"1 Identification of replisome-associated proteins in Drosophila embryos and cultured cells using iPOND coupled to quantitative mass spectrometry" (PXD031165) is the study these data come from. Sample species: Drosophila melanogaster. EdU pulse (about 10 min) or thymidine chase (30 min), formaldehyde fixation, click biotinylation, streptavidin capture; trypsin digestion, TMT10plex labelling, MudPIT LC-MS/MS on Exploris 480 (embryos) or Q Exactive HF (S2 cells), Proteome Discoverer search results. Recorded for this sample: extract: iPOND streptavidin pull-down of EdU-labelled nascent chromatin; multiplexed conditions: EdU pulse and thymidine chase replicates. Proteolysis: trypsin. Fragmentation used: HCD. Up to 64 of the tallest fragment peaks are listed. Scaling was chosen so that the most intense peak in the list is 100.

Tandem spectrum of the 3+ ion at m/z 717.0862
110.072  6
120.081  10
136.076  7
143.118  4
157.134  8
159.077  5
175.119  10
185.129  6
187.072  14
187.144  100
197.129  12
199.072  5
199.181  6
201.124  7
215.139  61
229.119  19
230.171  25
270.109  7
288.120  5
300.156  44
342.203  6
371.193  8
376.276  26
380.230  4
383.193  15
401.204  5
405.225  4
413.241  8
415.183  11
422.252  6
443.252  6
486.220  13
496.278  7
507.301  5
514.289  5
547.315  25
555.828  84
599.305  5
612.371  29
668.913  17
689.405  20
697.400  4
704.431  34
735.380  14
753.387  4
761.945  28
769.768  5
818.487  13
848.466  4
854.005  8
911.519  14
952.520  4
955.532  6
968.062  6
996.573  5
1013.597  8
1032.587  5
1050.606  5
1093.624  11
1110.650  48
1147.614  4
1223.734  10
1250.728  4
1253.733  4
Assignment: TLIDALDAILPPARPTDK[TMT6plex]
Estimated confidence: 0.99
Modifications: a TMT 6/10/11-plex tag on K18; Formula: C94[13C]4H166N23[15N]O29; Precursor mass error: +0.5 ppm; Share of listed intensity explained: 82%; Protein: Elongation factor 1-alpha 1 (eEF1alpha1, P08736); Measured neutral mass: 2148.237 Da; Order not fixed by the main ion series: T1-L2, P12-R14, P15-D17
Matched peaks:
187.144 a2
555.828 y8++
215.139 b2
1110.650 y8
300.156 int(IDA)
704.431 y11++
612.371 y9++
761.945 y12++
376.276 y1
547.315 y8-NH3++
230.171 whole tag
689.405 y4
229.119 int(ID)
668.913 y10++
911.519 y15++
187.072 int(DA)
818.487 y13++
197.129 b2-H2O
1093.624 y8-NH3
415.183 int(DALD)
1223.734 y9
157.134 int(AL-CO)
371.193 int(ALDA)
854.005 y14++
413.241 int(LIDA)
1013.597 y7
201.124 int(ID-CO)
496.278 b5-H2O
185.129 int(AL)
443.252 b4
342.203 int(LID)
422.252 int(PPAR)
968.062 y16++
507.301 y7++
159.077 int(DA-CO)
514.289 b5
996.573 y7-NH3